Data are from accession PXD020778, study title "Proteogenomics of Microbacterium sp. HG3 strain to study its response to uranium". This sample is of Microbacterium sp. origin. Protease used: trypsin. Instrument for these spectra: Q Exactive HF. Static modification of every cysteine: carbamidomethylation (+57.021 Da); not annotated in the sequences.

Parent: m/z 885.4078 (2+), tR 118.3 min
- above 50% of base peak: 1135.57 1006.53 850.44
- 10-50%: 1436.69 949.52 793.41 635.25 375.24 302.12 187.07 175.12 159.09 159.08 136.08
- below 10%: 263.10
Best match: DAFDWEGVGGFVDSLR
Estimated confidence: almost certain
Backbone bonds with an ion: 9 of 15
Neutral mass: 1768.801 Da
Order taken from the database: D1-A2, D4-W5, G10-D13, S14-L15
Fragment ions: 159.08 a2, 159.09 imm W, 175.12 y1, 187.07 b2, 263.10 internal FD, 302.12 internal DW, 375.24 y3, 635.25 b5, 793.41 y7, 850.44 y8, 949.52 y9, 1006.53 y10, 1135.57 y11, 1436.69 y13